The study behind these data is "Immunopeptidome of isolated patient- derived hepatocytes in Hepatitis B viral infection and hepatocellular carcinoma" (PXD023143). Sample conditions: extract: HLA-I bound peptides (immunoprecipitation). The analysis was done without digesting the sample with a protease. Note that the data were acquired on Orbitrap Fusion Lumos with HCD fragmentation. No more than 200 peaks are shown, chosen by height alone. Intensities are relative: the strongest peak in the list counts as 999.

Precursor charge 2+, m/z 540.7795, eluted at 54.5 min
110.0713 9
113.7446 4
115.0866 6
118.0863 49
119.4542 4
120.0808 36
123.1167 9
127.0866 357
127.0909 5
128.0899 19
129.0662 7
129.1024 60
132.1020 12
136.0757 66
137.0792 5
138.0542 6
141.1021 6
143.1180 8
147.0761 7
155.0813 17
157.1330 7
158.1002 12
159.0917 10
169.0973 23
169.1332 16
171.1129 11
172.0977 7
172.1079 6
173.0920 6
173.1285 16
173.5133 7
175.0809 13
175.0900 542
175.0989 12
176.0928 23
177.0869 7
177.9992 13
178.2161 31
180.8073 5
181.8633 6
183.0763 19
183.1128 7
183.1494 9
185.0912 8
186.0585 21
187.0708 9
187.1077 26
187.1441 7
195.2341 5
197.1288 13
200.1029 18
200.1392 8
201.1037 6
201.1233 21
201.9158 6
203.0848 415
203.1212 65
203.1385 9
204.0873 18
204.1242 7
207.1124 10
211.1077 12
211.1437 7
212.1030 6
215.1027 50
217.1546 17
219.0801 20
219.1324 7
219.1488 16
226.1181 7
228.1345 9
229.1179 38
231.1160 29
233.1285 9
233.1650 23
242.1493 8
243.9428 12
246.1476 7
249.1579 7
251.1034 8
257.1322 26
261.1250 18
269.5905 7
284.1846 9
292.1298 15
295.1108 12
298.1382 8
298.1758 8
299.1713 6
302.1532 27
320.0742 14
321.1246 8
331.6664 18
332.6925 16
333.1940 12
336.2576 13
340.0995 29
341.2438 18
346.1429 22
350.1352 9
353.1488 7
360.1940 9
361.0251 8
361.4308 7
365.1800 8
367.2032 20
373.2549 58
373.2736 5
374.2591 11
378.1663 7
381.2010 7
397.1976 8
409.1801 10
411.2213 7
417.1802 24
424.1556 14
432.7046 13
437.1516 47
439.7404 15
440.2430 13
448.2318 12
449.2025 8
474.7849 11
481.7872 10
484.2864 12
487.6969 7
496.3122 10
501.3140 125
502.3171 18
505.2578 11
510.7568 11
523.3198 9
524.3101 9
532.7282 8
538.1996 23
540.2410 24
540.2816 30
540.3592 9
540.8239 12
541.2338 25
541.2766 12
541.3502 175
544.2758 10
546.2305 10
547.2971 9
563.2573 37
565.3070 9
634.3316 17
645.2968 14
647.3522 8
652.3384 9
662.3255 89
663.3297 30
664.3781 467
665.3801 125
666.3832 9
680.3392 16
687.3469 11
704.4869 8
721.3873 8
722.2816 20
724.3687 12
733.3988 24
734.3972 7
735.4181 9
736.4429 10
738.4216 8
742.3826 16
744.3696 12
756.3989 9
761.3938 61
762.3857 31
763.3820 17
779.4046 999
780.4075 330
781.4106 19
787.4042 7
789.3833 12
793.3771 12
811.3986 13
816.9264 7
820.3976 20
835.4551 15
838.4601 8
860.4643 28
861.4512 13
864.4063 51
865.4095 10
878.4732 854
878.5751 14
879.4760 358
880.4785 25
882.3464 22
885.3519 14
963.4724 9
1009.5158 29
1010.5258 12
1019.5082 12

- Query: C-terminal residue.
  V (valine).

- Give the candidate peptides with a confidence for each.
  AMVDYQRVV
Confidence in the match: confident, 99%

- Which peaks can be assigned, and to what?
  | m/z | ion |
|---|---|
| 118.0863 | y1 |
| 136.0757 | Imm-Y |
| 137.0792 | Imm-Y M+1 |
| 175.0900 | a2 |
| 176.0928 | a2 M+1 |
| 187.1077 | int(VD-CO) |
| 203.0848 | b2 |
| 203.1212 | int(MV-CO) |
| 204.0873 | b2 M+1 |
| 204.1242 | int(MV-CO) M+1 |
| 215.1027 | int(VD) |
| 217.1546 | y2 |
| 231.1160 | int(MV) |
| 292.1298 | int(YQ) |
| 302.1532 | b3 |
| 332.6925 | y5++ |
| 333.1940 | y5++ M+1 |
| 346.1429 | int(MVD) |
| 373.2549 | y3 |
| 374.2591 | y3 M+1 |
| 378.1663 | int(VDY) |
| 381.2010 | y6-H2O++ |
| 417.1802 | b4 |
| 432.7046 | b7++ |
| 439.7404 | y7++ |
| 440.2430 | y7++ M+1 |
| 448.2318 | int(YQR) |
| 484.2864 | y4-NH3 |
| 501.3140 | y4 |
| 502.3171 | y4 M+1 |
| 505.2578 | y8++ |
| 547.2971 | int(YQRV) |
| 563.2573 | int(DYQR) |
| 647.3522 | y5-NH3 |
| 664.3781 | y5 |
| 665.3801 | y5 M+1 |
| 666.3832 | y5 M+2 |
| 761.3938 | y6-H2O |
| 779.4046 | y6 |
| 780.4075 | y6 M+1 |
| 781.4106 | y6 M+2 |
| 860.4643 | y7-H2O |
| 861.4512 | y7-NH3 |
| 864.4063 | b7 |
| 865.4095 | b7 M+1 |
| 878.4732 | y7 |
| 879.4760 | y7 M+1 |
| 880.4785 | y7 M+2 |
| 963.4724 | b8 |
| 1009.5158 | y8 |
| 1010.5258 | y8 M+1 |

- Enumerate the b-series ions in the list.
  b2, b3, b4, b7 and b8.

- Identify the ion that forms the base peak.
  m/z: 779.4046 | Ion: y6 | Description: the last 6 residues (DYQRVV), charge 1+

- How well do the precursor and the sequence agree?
  The computed m/z is 540.7790; the error is therefore +1.0 ppm.

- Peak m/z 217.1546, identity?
  At m/z 217.1546 the ion is y2, which denotes the last 2 residues (VV), charge 1+.